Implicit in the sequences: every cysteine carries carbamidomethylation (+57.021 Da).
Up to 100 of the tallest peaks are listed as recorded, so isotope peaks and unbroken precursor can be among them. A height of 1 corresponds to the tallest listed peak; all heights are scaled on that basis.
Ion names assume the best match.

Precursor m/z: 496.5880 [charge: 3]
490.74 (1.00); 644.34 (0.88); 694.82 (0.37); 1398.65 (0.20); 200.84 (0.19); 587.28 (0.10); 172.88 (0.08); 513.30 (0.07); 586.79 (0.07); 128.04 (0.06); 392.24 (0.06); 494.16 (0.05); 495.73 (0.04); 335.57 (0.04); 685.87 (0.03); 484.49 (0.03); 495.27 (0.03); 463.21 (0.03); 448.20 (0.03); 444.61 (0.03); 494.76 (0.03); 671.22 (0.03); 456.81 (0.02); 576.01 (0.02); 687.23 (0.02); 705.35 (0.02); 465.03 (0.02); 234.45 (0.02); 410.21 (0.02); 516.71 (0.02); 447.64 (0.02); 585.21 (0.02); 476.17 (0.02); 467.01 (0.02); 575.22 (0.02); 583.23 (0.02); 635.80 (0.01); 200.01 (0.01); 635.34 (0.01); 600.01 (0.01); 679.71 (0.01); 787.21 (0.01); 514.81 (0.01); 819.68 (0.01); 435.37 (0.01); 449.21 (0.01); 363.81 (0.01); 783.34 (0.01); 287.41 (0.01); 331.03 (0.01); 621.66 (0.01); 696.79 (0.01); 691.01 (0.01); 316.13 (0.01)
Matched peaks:
335.57: y(6)²⁺
392.24: y(7)²⁺
456.81: y(8)²⁺
513.30: y(9)²⁺
587.28: y(10)²⁺
644.34: y(11)²⁺
694.82: y(12)²⁺
200.84: b(2)
463.21: b(4)
576.01: b(5)
705.35: b(6)
671.22: b(12)²⁺
685.87: y(12)-H2O²⁺
687.23: b(6)-H2O
172.88: a(2)
490.74: prec-H2O³⁺
Candidate peptides:
* VTDFLELSDHIAK, probability 0.99
Modified residues: none
Formula: C67H106N16O22
Calculated mass: 1486.7668 Da
Mass error: -16.5 ppm
Matched intensity: 76%
Backbone bonds with an ion: 8 of 12
Observed mass: 1486.742 Da

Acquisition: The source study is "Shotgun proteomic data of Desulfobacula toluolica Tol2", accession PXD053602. The sample is from Desulfobacula toluolica Tol2. The study compares proteomes of the sulfate-reducing bacterium Desulfobacula toluolica Tol2 grown on different organic substrates, as part of a comparative proteogenomic analysis of six Desulfobacteraceae members. Soluble proteins were analysed by gel-free shotgun proteomics for each substrate condition. The sample: strain: Tol2; material: cells. Digestion enzyme: trypsin. For these measurements the instrument was Bruker Daltonics amaZon series. Fragment m/z values are accurate only to about 0.5.